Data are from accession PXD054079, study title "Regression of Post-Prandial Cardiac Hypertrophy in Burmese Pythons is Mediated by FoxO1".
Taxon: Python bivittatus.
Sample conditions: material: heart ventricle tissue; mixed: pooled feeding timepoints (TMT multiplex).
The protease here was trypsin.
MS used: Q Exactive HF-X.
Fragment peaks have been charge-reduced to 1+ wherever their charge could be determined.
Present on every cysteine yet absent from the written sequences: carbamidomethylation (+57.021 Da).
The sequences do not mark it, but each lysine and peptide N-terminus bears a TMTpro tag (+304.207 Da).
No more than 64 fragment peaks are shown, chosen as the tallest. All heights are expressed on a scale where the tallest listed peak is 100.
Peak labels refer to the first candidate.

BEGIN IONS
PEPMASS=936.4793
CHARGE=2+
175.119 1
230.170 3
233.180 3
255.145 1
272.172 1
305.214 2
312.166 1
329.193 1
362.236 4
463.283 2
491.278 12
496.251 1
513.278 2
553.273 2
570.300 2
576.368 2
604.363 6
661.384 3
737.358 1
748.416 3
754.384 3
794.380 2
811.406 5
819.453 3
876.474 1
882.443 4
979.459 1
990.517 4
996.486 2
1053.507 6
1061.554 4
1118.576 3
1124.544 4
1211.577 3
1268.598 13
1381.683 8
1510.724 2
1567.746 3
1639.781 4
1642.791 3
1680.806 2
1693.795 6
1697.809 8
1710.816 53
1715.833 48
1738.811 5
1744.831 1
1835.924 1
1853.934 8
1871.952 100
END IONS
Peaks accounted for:
- y1, 175.12
- y2-17, 255.15
- y2, 272.17
- intact tag, 305.21
- y3-17, 312.17
- y3, 329.19
- b1, 362.24
- a2, 463.28
- b2, 491.28
- y5-17, 496.25
- y5, 513.28
- y6-17, 553.27
- y6, 570.30
- a3, 576.37
- b3, 604.36
- b4, 661.38
- y8-17, 737.36
- b5, 748.42
- y8, 754.38
- y9-17, 794.38
- y9, 811.41
- b6, 819.45
- b7, 876.47
- y10, 882.44
- y11-17, 979.46
- b8, 990.52
- y11, 996.49
- y12, 1053.51
- b9, 1061.55
- b10, 1118.58
- y13, 1124.54
- y14, 1211.58
- y15, 1268.60
- y16, 1381.68
- y17, 1510.72
- b17-17, 1680.81
- precursor, 1871.95
Putative peptide: GEIGSAGNAGPSGPSGPR
Match confidence: very high
Close rivals: n/a
From protein: Collagen alpha-2(I) chain isoform X1 (COL1A2, A0A9F2Q3R5); Organism: Python bivittatus; Precursor neutral mass: 1870.944 Da; Stretches of unproven order: P11-S12, P14-S15